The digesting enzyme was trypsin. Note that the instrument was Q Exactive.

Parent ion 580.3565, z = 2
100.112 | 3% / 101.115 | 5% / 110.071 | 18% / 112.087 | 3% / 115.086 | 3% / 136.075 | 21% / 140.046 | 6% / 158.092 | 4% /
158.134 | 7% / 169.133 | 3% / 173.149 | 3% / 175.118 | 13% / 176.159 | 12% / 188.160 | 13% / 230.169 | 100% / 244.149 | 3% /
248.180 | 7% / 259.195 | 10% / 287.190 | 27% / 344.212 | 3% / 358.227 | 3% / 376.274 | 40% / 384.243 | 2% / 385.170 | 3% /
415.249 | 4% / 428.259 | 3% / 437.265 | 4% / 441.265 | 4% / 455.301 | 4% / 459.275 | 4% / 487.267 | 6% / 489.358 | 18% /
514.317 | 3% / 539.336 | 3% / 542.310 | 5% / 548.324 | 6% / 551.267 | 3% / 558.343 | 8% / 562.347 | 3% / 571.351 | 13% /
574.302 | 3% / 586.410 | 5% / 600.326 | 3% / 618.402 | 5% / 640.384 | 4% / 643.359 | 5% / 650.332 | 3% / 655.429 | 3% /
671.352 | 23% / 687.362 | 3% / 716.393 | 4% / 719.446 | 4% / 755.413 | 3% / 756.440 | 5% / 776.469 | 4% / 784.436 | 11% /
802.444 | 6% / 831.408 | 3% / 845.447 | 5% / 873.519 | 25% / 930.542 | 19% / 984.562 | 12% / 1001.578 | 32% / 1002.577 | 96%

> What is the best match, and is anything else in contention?
1. [TMT6plex]-GPGTEIK[TMT6plex] (0.99)

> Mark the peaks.
  230.169 cleaved tag
  259.195 a1
  287.190 b1
  376.274 y1
  384.243 b2
  385.170 PGTE internal
  428.259 y6-H2O++
  437.265 y6++
  441.265 b3
  489.358 y2
  514.317 a4
  542.310 b4
  571.351 precursor-H2O++
  618.402 y3
  643.359 a5
  671.352 b5
  719.446 y4
  756.440 a6
  776.469 y5
  784.436 b6
  873.519 y6

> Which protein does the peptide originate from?
WD repeat-containing protein 20 (NEMVEDRAFT_v1g229595, A7S7S0), residues 6 to 12.

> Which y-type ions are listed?
y1, y2, y3, y4, y5 and y6.

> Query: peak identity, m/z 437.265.
The signal at m/z 437.265 is annotated y6++: the last 6 residues (PGTEIK), charge 2+.

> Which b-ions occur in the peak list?
b1, b2, b3, b4, b5 and b6.